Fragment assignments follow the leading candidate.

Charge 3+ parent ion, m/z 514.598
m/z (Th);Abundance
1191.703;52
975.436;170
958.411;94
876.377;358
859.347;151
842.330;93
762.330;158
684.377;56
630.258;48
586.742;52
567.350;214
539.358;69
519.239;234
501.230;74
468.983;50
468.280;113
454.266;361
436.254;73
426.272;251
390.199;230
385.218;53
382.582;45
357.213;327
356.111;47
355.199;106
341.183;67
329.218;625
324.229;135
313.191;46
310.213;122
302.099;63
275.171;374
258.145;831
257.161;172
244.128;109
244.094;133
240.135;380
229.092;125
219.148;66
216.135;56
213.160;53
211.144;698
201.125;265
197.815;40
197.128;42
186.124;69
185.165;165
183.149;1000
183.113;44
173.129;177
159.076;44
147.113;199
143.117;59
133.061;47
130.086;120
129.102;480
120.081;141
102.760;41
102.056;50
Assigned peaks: y(1) +K at 147.113; y(2) +Q at 275.171; y(3) +D at 390.199; y(4) +E at 519.239; y(6) +NE at 762.330; y(8) +VN at 975.436; b(2) +IS at 201.125; b(3) +G at 258.145; b(4) +V at 357.213; b(5) +P at 454.266; b(6) +I at 567.350; y(1)-H2O at 129.102; y(1)-NH3 at 130.086; y(2)-H2O at 257.161; y(4)-H2O at 501.230; y(7)-NH3 at 859.347; y(8)-NH3 at 958.411; b(2)-H2O at 183.113; b(3)-H2O at 240.135; b(5)-H2O at 436.254; a(2) at 173.129; a(4) at 329.218; a(5) at 426.272; a(6) at 539.358; internal PI-CO at 183.149; internal IV-CO at 185.165; internal VP at 197.128; internal PI at 211.144; internal IV at 213.160; internal NN at 229.092; internal NE at 244.094; internal SGV at 244.128; internal VPI at 310.213; internal SGVP at 341.183; imm. E at 102.056
Likeliest peptide: ISGVPIVNNEEDQK (0.99)
Share of listed intensity explained: 82%
Cleavages seen: 10 of 13
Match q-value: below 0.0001

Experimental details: Derived from Bacillus subtilis subsp. subtilis str. 168. Cleavage enzyme: trypsin. The data come from Q Exactive.